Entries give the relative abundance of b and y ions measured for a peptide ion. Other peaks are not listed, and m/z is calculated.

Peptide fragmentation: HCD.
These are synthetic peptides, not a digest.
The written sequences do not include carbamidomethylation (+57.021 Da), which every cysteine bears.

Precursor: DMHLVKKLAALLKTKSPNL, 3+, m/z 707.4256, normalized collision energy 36
	132.102, 4.8 = y1
	246.145, 10.4 = y2
	343.198, 42.5 = y3
	384.134, 100.0 = b3
	426.742, 4.4 = b7²⁺
	430.230, 16.3 = y4
	450.779, 3.5 = y8²⁺
	483.284, 7.6 = b8²⁺
	497.218, 47.3 = b4
	518.802, 12.4 = b9²⁺
	542.840, 3.4 = y10²⁺
	554.321, 17.1 = b10²⁺
	558.325, 10.3 = y5
	578.358, 4.8 = y11²⁺
	596.286, 27.6 = b5
	610.863, 18.1 = b11²⁺
	634.900, 3.6 = y12²⁺
	659.372, 23.7 = y6
	667.405, 11.1 = b12²⁺
	698.948, 5.4 = y13²⁺
	724.381, 3.8 = b6
	731.452, 4.5 = b13²⁺
	762.995, 6.8 = y14²⁺
	781.976, 7.0 = b14²⁺
	787.467, 33.8 = y7
	812.530, 11.8 = y15²⁺
	852.476, 6.3 = b7
	869.072, 6.2 = y16²⁺
	889.540, 5.1 = b16²⁺
	900.551, 19.7 = y8
	937.601, 3.3 = y17²⁺
	965.560, 4.0 = b8
	1013.635, 5.8 = y9
	1036.597, 5.1 = b9
	1084.672, 4.6 = y10
	1107.634, 6.1 = b10
	1155.710, 5.1 = y11
	1220.718, 3.1 = b11
	1268.794, 2.6 = y12
	1333.802, 2.9 = b12

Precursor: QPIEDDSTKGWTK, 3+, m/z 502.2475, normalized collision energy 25
	147.113, 16.4 = y1
	248.160, 3.9 = y2
	404.222, 18.4 = y7²⁺
	461.735, 23.8 = y8²⁺
	491.261, 8.0 = y4
	519.249, 47.4 = y9²⁺
	583.770, 100.0 = y10²⁺
	619.356, 2.9 = y5
	640.312, 66.9 = y11²⁺
	679.815, 4.2 = b12²⁺
	688.838, 3.0 = y12²⁺
	720.404, 3.3 = y6
	807.436, 1.7 = y7
	1037.490, 3.2 = y9

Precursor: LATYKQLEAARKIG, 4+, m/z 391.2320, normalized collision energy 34
	185.128, 23.2 = b2
	189.123, 12.4 = y2
	272.682, 4.7 = y5²⁺
	286.176, 6.2 = b3
	308.200, 24.8 = y6²⁺
	317.218, 10.9 = y3
	372.722, 8.4 = y7²⁺
	426.251, 16.7 = y11³⁺
	429.264, 9.6 = y8²⁺
	459.933, 10.9 = y12³⁺
	473.319, 10.4 = y4
	493.293, 18.1 = y9²⁺
	544.357, 43.4 = y5
	557.341, 54.4 = y10²⁺
	615.394, 100.0 = y6
	638.872, 16.4 = y11²⁺
	705.393, 8.2 = b6
	744.436, 85.0 = y7
	857.520, 70.0 = y8
	985.579, 45.5 = y9

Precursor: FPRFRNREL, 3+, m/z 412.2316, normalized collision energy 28
	132.102, 31.4 = y1
	245.128, 5.8 = b2
	352.703, 22.4 = b5²⁺
	401.230, 9.2 = b3
	409.725, 12.9 = b6²⁺
	417.246, 12.3 = y3
	417.733, 33.0 = y6²⁺
	487.775, 78.0 = b7²⁺
	495.783, 13.5 = y7²⁺
	531.289, 35.3 = y4
	544.310, 100.0 = y8²⁺
	552.297, 8.2 = b8²⁺

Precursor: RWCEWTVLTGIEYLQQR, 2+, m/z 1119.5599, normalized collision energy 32
	175.119, 100.0 = y1
	431.236, 11.2 = y3
	632.261, 54.5 = b4
	707.383, 86.7 = y5
	818.340, 16.0 = b5
	836.426, 15.3 = y6
	919.388, 14.7 = b6
	1006.532, 32.2 = y8
	1018.456, 38.8 = b7
	1107.579, 41.1 = y9
	1131.540, 35.3 = b8
	1220.663, 29.5 = y10
	1232.588, 25.9 = b9
	1289.609, 26.6 = b10
	1319.732, 17.6 = y11
	1402.694, 11.9 = b11
	1420.779, 25.6 = y12
	1531.736, 58.9 = b12
	1606.859, 65.2 = y13
	1694.800, 12.5 = b13

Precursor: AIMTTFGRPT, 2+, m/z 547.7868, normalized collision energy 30
	120.066, 3.3 = y1
	185.128, 78.6 = b2
	217.118, 19.3 = y2
	289.158, 2.7 = y5²⁺
	316.169, 13.6 = b3
	339.682, 5.5 = y6²⁺
	373.219, 4.1 = y3
	390.206, 2.1 = y7²⁺
	417.217, 7.5 = b4
	430.241, 47.2 = y4
	455.726, 6.1 = y8²⁺
	518.264, 0.8 = b5
	577.309, 63.0 = y5
	678.357, 81.2 = y6
	779.405, 100.0 = y7
	878.455, 9.8 = b8
	910.445, 94.9 = y8

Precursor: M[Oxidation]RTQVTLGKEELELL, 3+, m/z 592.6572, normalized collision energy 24
	132.102, 24.5 = y1
	245.186, 21.7 = y2
	267.129, 1.8 = b4²⁺
	304.144, 0.8 = b2
	316.663, 1.9 = b5²⁺
	367.187, 6.6 = b6²⁺
	374.229, 0.8 = y3
	423.729, 1.9 = b7²⁺
	452.239, 0.6 = b8²⁺
	516.287, 0.8 = b9²⁺
	522.303, 0.6 = y9²⁺
	533.250, 4.5 = b4
	572.827, 0.9 = y10²⁺
	580.808, 1.8 = b10²⁺
	632.318, 12.6 = b5
	645.330, 8.8 = b11²⁺
	701.872, 14.4 = b12²⁺
	733.366, 8.3 = b6
	766.393, 100.0 = b13²⁺
	822.935, 46.9 = b14²⁺
	846.450, 13.1 = b7
	903.472, 3.1 = b8
	930.514, 5.1 = y8
	1043.598, 2.5 = y9
	1144.646, 1.7 = y10

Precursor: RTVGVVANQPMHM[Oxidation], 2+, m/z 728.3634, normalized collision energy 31
	166.053, 38.3 = y1
	303.112, 83.6 = y2
	463.264, 20.6 = b9²⁺
	511.791, 13.8 = b10²⁺
	513.314, 10.0 = b5
	531.205, 67.5 = y4
	612.383, 20.7 = b6
	645.840, 67.8 = b12²⁺
	683.420, 15.5 = b7
	797.463, 24.5 = b8
	844.344, 6.5 = y7
	925.521, 100.0 = b9
	943.412, 6.2 = y8
	1153.615, 91.3 = b11
	1290.674, 6.8 = b12

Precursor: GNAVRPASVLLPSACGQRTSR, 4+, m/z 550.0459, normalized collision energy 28
	172.072, 1.9 = b2
	175.119, 0.9 = y1
	243.109, 0.7 = b3
	333.688, 0.4 = b7²⁺
	373.849, 16.5 = y10³⁺
	377.204, 0.7 = b8²⁺
	411.544, 1.9 = y11³⁺
	426.738, 3.6 = b9²⁺
	468.227, 1.7 = y8²⁺
	483.280, 4.8 = b10²⁺
	498.278, 0.8 = b5
	511.743, 5.7 = y9²⁺
	539.822, 2.5 = b11²⁺
	560.270, 100.0 = y10²⁺
	616.812, 15.3 = y11²⁺
	619.336, 1.1 = y17³⁺
	652.358, 5.1 = y18³⁺
	673.354, 7.6 = y12²⁺
	676.037, 6.0 = y19³⁺
	753.400, 2.5 = b8
	766.404, 0.6 = y14²⁺
	852.469, 12.9 = b9
	965.553, 14.3 = b10
	1078.637, 4.0 = b11

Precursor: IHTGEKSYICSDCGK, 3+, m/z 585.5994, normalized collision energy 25
	147.113, 1.7 = y1
	204.134, 2.0 = y2
	251.150, 36.2 = b2
	352.198, 4.3 = b3
	363.631, 2.3 = y6²⁺
	364.165, 10.4 = y3
	377.198, 0.8 = b7²⁺
	420.173, 1.9 = y7²⁺
	458.730, 3.2 = b8²⁺
	479.192, 1.5 = y4
	501.705, 0.9 = y8²⁺
	515.272, 5.6 = b9²⁺
	538.262, 1.9 = b5
	545.221, 0.7 = y9²⁺
	566.224, 6.9 = y5
	595.287, 2.4 = b10²⁺
	609.268, 3.0 = y10²⁺
	666.357, 2.3 = b6
	673.789, 0.7 = y11²⁺
	696.317, 4.5 = b12²⁺
	702.300, 14.1 = y12²⁺
	726.255, 20.8 = y6
	752.824, 100.0 = y13²⁺
	804.843, 1.0 = b14²⁺
	821.353, 6.0 = y14²⁺
	839.339, 7.5 = y7
	916.452, 1.9 = b8
	1002.402, 2.5 = y8
	1029.536, 1.1 = b9
	1089.434, 4.0 = y9
	1217.529, 1.1 = y10

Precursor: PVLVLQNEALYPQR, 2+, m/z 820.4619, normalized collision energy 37
	175.119, 42.3 = y1
	197.128, 100.0 = b2
	310.213, 65.9 = b3
	400.230, 22.0 = y3
	409.281, 20.4 = b4
	747.415, 10.2 = y6
	990.500, 19.4 = y8
	1118.559, 24.1 = y9
	1231.643, 26.7 = y10
	1330.711, 18.2 = y11

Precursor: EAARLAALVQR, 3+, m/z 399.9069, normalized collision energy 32
	175.119, 51.2 = y1
	303.178, 44.4 = y2
	402.246, 100.0 = y3
	499.317, 20.3 = y9²⁺
	515.330, 43.0 = y4
	534.835, 24.7 = y10²⁺
	586.367, 50.6 = y5
	657.404, 11.9 = y6
	683.383, 16.5 = b7